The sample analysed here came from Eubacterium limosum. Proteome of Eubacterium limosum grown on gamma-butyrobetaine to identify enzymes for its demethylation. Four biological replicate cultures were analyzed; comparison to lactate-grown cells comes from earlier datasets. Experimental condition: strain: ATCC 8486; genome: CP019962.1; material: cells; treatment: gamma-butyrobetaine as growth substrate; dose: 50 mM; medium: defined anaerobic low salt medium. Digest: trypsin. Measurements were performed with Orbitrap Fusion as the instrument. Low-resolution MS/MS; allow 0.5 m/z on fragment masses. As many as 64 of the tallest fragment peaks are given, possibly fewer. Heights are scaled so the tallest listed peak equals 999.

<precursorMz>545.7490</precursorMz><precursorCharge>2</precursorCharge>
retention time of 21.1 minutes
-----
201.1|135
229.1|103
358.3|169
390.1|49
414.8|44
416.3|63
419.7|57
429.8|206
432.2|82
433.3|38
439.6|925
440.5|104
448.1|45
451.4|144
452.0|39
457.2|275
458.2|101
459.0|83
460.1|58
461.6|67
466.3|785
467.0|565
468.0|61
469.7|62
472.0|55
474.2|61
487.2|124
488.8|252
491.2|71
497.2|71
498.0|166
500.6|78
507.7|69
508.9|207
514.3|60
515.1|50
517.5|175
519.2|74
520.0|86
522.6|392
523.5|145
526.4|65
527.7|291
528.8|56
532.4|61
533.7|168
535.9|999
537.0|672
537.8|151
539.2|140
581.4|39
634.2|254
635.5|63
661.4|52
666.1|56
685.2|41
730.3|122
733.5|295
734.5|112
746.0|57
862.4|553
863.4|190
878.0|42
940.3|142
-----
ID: DIEVDEDQK (prob. 0.99)
Theoretical neutral mass: 1089.4826 Da | Mass error: +0.8 ppm | Explained intensity: 21% | Bonds covered: 5 of 8 | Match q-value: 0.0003
Assigned peaks: 390.1 y(3), 519.2 y(4), 634.2 y(5), 733.5 y(6), 862.4 y(7), 229.1 b(2), 358.3 b(3), 457.2 b(4), 201.1 a(2), 458.2 b(4) M+1, 734.5 y(6) M+1, 863.4 y(7) M+1